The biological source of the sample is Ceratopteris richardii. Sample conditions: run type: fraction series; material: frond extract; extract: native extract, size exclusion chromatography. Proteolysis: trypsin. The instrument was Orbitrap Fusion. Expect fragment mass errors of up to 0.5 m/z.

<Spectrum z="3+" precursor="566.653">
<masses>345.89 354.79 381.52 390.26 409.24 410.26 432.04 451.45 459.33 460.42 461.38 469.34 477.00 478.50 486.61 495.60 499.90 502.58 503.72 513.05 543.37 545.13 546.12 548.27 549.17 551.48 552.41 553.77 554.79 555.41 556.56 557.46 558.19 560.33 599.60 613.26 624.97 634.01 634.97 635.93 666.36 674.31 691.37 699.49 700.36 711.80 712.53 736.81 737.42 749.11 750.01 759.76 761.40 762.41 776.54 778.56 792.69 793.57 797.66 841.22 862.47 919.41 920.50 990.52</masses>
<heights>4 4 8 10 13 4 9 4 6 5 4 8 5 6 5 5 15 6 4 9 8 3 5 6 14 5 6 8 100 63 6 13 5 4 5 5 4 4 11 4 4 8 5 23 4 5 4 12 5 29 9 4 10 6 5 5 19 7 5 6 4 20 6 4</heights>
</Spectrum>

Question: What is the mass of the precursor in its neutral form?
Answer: A neutral mass of 1696.937 Da follows from (m/z − 1.00728) × 3.

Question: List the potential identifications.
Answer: QKLPQLAGTSIEGVEK
Chance of being right: 99%
Close rivals: none

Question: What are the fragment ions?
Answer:
390.26  b7^2
432.04  y4 or y8^2
513.05  b10^2
543.37  y11-H2O^2 or y5-H2O
552.41  y11^2
674.31  y6
761.40  y7
862.47  y8
919.41  y9
920.50  y9+i
990.52  y10

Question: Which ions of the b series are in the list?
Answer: b7 and b10.

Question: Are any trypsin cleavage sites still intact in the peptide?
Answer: The sequence shows 1: after K2.

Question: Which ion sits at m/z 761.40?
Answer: Peak m/z 761.40 -> y7: the last 7 residues (SIEGVEK), charge 1+.

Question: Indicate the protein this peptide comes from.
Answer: transketolase (KP509_07G039000, A0A8T2UDM8), residues 603 to 618.